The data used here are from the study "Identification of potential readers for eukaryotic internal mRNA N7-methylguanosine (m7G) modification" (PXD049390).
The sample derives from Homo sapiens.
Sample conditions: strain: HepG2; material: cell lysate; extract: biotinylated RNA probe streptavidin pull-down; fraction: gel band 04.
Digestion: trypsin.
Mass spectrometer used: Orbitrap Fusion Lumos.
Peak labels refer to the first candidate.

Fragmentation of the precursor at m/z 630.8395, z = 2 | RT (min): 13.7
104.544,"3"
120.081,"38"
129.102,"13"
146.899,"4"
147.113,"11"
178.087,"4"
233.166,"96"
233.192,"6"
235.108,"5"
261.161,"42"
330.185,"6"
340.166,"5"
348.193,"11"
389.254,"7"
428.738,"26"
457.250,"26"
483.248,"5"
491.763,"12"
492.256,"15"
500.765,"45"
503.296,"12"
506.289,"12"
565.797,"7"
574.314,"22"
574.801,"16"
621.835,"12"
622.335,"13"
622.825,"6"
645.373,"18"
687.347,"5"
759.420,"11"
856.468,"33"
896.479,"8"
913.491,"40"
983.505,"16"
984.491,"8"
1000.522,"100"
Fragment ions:
| m/z | ion |
|---|---|
| 147.113 | y1+ |
| 389.254 | y3+ |
| 503.296 | y4+ |
| 645.373 | y6+ |
| 759.420 | y7+ |
| 856.468 | y8+ |
| 428.738 | y8++ |
| 913.491 | y9+ |
| 457.250 | y9++ |
| 1000.522 | y10+ |
| 500.765 | y10++ |
| 261.161 | b2+ |
| 348.193 | b3+ |
| 687.347 | b7+ |
| 129.102 | y1-H2O+ |
| 983.505 | y10-NH3+ |
| 491.763 | y10-H2O++ |
| 492.256 | y10-NH3++ |
| 330.185 | b3-H2O+ |
| 233.166 | a2+ |
| 621.835 | precursor-H2O++ |
| 622.335 | precursor-NH3++ |
| 235.108 | int(FS) |
| 120.081 | imm(F) |
Plausible peptides:
  LFSGPNAANNKK - 99%
Calculated monoisotopic mass: 1259.6622 Da
Error: +1.8 ppm
Backbone bonds with an ion: 9 of 11
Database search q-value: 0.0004
Protein: Spermatid perinuclear RNA-binding protein (STRBP, Q96SI9)
Position in protein: 574-585
Precursor neutral mass: 1259.664 Da
Stretches of unproven order: L1-F2, N10-K11